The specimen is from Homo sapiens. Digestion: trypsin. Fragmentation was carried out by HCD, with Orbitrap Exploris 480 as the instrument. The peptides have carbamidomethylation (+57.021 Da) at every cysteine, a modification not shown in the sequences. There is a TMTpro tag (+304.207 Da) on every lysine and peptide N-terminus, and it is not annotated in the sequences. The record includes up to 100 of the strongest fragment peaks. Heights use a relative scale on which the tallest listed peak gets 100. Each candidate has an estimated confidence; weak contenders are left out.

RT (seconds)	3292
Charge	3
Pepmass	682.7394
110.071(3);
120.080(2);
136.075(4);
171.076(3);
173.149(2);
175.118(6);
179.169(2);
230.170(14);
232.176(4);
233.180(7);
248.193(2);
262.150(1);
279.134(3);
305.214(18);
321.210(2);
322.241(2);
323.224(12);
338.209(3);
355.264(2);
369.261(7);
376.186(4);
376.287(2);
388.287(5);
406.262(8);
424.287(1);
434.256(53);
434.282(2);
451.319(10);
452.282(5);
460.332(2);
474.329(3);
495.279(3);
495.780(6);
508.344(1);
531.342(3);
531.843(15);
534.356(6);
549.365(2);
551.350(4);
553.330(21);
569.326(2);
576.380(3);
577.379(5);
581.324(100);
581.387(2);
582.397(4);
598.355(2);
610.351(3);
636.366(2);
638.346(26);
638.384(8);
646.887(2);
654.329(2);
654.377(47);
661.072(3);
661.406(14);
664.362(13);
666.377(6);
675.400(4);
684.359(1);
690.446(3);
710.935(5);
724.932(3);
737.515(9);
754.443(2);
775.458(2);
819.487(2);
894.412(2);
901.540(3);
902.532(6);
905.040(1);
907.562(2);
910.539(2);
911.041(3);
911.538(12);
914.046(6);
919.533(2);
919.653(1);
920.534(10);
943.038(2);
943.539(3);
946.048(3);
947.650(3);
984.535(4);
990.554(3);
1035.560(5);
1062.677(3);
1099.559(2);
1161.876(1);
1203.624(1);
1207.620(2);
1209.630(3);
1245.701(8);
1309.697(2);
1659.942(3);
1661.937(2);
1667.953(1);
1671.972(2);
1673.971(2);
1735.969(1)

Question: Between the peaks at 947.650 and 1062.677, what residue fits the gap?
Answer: Measured gap 115.027 versus residue mass 115.027: a match to asparagine (N) with deamidation.

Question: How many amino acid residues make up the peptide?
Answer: 10 amino acid residues.

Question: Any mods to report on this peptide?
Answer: Yes (deamidation on N4 and oxidation on M9).

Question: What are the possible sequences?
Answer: KPLN(+0.98)TEGVM(+15.99)K (firm)

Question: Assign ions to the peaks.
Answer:
| m/z | ion |
|---|---|
| 581.324 | y2-17 |
| 305.214 | cleaved tag |
| 531.843 | b4^2+ |
| 661.406 | prec-64^3+ |
| 920.534 | y6-64 |
| 451.319 | y1 |
| 737.515 | b1 |
| 1245.701 | y9-64 |
| 369.261 | b1^2+ |
| 534.356 | y2-64 |
| 1035.560 | y7-64 |
| 984.535 | y6 |
| 675.400 | b7^2+ |
| 947.650 | b3 |
| 690.446 | y4-64 |
| 474.329 | b3^2+ |
| 1062.677 | b4 |
| 724.932 | b8^2+ |
| 598.355 | y2 |
| 1309.697 | y9 |
| 646.887 | b6^2+ |
| 754.443 | y4 |
| 819.487 | y5-64 |
| 1099.559 | y7 |
| 919.653 | a3 |